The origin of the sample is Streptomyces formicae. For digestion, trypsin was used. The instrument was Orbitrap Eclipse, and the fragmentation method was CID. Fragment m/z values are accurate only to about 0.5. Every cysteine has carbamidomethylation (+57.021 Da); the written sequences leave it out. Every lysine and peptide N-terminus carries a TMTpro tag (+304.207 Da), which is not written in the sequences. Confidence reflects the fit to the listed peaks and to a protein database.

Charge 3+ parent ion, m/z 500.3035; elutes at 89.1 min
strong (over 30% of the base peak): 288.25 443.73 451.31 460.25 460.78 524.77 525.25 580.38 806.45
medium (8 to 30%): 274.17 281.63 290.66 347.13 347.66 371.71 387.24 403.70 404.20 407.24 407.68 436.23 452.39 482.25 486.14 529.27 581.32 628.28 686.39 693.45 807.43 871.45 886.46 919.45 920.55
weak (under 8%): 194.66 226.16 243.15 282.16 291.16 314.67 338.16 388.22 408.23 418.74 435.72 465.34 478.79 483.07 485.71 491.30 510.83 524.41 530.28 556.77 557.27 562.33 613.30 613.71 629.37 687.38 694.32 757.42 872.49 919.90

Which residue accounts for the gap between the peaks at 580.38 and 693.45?
The gap is 113.07, which matches leucine or isoleucine (L/I), residue mass 113.08.

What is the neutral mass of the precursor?
Subtract 1.00728 from the m/z and multiply the result by 3: 1497.889 Da.

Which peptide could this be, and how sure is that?
LTATDLEK
Assignment confidence: 90%

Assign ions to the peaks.
226.16 [y1^2], 290.66 [y2^2], 347.13 [y3^2], 403.70 [b5^2], 451.31 [y1], 452.39 [y1 isotope], 460.25 [b6^2], 524.77 [b7^2], 580.38 [y2], 581.32 [y2 isotope], 693.45 [y3], 694.32 [y3 isotope], 806.45 [b5], 807.43 [b5 isotope], 919.45 [b6]

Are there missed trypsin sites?
Missed cleavages: none.

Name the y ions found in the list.
y1, y2 and y3.